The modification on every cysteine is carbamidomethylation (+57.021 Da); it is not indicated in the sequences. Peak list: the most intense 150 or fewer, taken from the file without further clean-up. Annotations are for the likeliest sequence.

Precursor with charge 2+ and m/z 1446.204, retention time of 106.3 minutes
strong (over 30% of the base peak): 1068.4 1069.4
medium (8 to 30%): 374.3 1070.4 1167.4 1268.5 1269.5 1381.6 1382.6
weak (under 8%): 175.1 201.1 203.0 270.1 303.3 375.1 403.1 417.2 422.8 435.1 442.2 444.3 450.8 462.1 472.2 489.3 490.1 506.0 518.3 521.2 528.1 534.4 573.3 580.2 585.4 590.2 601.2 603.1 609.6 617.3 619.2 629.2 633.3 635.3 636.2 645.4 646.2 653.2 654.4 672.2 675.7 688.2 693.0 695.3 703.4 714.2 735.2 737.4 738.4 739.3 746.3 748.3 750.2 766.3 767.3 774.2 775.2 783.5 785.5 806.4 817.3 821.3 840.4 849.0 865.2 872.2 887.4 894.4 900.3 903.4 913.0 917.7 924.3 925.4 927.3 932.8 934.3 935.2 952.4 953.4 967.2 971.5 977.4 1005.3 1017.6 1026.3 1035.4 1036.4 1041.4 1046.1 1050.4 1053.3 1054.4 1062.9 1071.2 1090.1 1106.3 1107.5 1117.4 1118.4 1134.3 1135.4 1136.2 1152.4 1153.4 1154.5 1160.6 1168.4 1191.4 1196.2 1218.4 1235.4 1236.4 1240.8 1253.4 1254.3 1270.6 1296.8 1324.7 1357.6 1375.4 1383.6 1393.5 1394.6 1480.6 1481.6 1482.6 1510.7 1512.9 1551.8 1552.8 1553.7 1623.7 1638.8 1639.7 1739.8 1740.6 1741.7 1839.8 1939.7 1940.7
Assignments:
374.3 → y3 +AQR
489.3 → y4 +D
590.2 → y5 +T
737.4 → y6 +F
900.3 → y7 +Y
971.5 → y8 +A
1068.4 → y9 +P
1167.4 → y10 +V
1268.5 → y11 +T
1381.6 → y12 +I
1480.6 → y13 +V
1551.8 → y14 +A
1638.8 → y15 +S
1739.8 → y16 +T
403.1 → b4
766.3 → b7 +SYL
952.4 → b9 +GE
1053.3 → b10 +T
1152.4 → b11 +V
1510.7 → b15
573.3 → y5-NH3
748.3 → b7-H2O
934.3 → b9-H2O
1035.4 → b10-H2O
1134.3 → b11-H2O
1235.4 → b12-H2O
1393.5 → b14-H2O
462.1 → a5
767.3 → b7 iso1
935.2 → b9-H2O iso1
1036.4 → b10-H2O iso1
1054.4 → b10 iso1
1069.4 → y9 iso1
1135.4 → b11-H2O iso1
1153.4 → b11 iso1
1168.4 → y10 iso1
1236.4 → b12-H2O iso1
1269.5 → y11 iso1
1382.6 → y12 iso1
1394.6 → b14-H2O iso1
1481.6 → y13 iso1
1552.8 → y14 iso1
1639.7 → y15 iso1
1740.6 → y16 iso1
Possible peptides:
1) SDAESYLGETVTSAVITVPAYFTDAQR | confident, 99%
Formula: C127H195N31O46; Calculated mass: 2890.3872 Da; Matched intensity: 64%; Source protein: Chaperone protein DnaK (dnaK, D6GR87); Position in protein: 101-127; Measured neutral mass: 2890.393 Da; Residues the ladder does not order: S1-E4, S5-L7, G8-E9, A25-R27

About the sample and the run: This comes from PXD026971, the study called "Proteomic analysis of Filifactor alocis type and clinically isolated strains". Sample origin: Filifactor alocis. The sample: material: cells; medium: fastidious anaerobe agar; time: 3 days; extract: tryptic digest (PreOmics iST). Proteolysis was carried out with trypsin. Recorded with HCD fragmentation (instrument: Orbitrap Fusion). MS2 resolution: low (0.5 m/z tolerance).